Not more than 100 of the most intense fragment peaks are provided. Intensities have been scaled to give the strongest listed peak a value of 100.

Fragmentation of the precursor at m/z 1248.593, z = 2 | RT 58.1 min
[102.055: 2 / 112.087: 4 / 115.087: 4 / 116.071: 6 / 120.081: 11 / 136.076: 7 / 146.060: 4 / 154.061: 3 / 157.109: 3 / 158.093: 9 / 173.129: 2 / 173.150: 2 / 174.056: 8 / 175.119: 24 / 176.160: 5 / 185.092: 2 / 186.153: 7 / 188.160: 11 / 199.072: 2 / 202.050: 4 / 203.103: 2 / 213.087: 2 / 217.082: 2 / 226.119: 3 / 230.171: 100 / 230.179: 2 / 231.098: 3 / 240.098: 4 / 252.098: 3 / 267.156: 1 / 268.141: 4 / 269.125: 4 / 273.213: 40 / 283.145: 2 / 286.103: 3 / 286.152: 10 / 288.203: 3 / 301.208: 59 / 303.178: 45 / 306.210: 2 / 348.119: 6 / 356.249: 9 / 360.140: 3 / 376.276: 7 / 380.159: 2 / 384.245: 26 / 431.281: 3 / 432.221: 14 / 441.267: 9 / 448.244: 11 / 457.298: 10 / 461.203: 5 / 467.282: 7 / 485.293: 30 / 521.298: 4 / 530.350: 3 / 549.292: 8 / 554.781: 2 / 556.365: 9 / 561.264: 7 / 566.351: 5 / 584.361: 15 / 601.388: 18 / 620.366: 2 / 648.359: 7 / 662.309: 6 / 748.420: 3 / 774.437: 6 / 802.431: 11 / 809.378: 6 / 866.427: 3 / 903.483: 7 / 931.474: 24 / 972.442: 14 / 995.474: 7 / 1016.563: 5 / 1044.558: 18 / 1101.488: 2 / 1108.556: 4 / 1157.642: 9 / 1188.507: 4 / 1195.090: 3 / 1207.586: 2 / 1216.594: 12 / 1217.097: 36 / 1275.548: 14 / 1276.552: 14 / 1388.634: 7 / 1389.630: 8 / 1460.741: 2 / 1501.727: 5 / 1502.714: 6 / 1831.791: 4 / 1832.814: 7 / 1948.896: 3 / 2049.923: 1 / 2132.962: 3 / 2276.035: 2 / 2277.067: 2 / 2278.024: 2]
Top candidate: (tmt)-AM(ox)TVW(diox)ELISSEYFTEEQR
Conf.: 90%
Modified residues: a TMT 6/10/11-plex tag on the N-terminus, oxidation on M2 and dioxidation on W5
Molecular formula: C107[13C]4H167N24[15N]O38S
Calculated monoisotopic mass: 2495.1729 Da
Intensity explained: 69%
Cleavages seen: 17 of 17
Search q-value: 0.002
Protein match: Plectin (Plec, Q9QXS1)
Residues: 3394-3411
Species: Mus musculus
Neutral mass: 2495.171 Da
Stretches of unproven order: none
Ions assigned:
| m/z | ion |
|---|---|
| 175.119 | y1 |
| 303.178 | y2 |
| 432.221 | y3 |
| 561.264 | y4 |
| 662.309 | y5 |
| 809.378 | y6 |
| 972.442 | y7 |
| 1101.488 | y8 |
| 1188.507 | y9 |
| 1275.548 | y10 |
| 1388.634 | y11 |
| 1501.727 | y12 |
| 301.208 | b1 |
| 448.244 | b2 |
| 549.292 | b3 |
| 648.359 | b4 |
| 866.427 | b5 |
| 995.474 | b6 |
| 1108.556 | b7 |
| 157.109 | y1-H2O |
| 158.093 | y1-NH3 |
| 286.152 | y2-NH3 |
| 1831.791 | y14-NH3 |
| 384.245 | b2-CH4SO |
| 485.293 | b3-CH4SO |
| 584.361 | b4-CH4SO |
| 802.431 | b5-CH4SO |
| 931.474 | b6-CH4SO |
| 1044.558 | b7-CH4SO |
| 1157.642 | b8-CH4SO |
| 1460.741 | b11-CH4SO |
| 273.213 | a1 |
| 521.298 | a3 |
| 620.366 | a4 |
| 1216.594 | precursor-CH4SO++ |
| 360.140 | internal TEE |
| 461.203 | internal W(diox)EL |
| 102.055 | Imm-E |
| 112.087 | Imm-R-NH3 |
| 120.081 | Imm-F |
| 136.076 | Imm-Y |
| 230.171 | cleaved tag |
| 1276.552 | y10 M+1 |
| 1389.630 | y11 M+1 |

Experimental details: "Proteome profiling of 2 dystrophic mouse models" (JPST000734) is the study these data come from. Source organism: Mus musculus. The sample: strain: C57BL/6 background; material: tibialis anterior muscle; health: mixed: healthy and Duchenne muscular dystrophy models; multiplexed genotypes: wild type, mdx, mdx52 (3 mice each); fraction: IEF fraction 25. Cleavage enzyme: trypsin. Fragment spectra were generated by HCD and measured on Q Exactive.